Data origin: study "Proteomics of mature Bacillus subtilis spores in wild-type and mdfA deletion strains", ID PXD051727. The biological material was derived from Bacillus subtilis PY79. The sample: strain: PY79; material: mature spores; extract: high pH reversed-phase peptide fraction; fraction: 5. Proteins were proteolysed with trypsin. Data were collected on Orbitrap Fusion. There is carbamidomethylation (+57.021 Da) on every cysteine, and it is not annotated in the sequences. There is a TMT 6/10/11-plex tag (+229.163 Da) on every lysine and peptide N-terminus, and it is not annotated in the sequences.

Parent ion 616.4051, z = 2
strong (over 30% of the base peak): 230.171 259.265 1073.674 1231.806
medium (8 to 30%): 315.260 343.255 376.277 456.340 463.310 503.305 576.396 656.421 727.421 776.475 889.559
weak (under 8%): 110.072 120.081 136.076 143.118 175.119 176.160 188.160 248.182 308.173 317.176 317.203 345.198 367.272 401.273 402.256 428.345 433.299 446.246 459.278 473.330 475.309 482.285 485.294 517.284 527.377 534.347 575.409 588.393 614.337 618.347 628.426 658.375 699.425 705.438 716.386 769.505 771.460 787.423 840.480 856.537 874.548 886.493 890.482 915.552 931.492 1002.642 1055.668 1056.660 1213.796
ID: LIAELSK [0.99]
Monoisotopic mass: 1230.7953 Da; Precursor mass error: +0.3 ppm; Explained intensity: 50%; Bond coverage: 6 of 6; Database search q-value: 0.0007; From protein: Pyridoxal 5'-phosphate synthase subunit PdxS (pdxS, P37527); Observed mass: 1230.796 Da
Peak labels: {"376.28": "y1+", "463.31": "y2+", "576.40": "y3+", "705.44": "y4+", "776.48": "y5+", "889.56": "y6+", "343.26": "b1+", "456.34": "b2+", "527.38": "b3+", "656.42": "b4+", "769.51": "b5+", "856.54": "b6+", "315.26": "a1+", "428.35": "a2+", "628.43": "a4+", "1231.81": "prec+", "230.17": "intact tag"}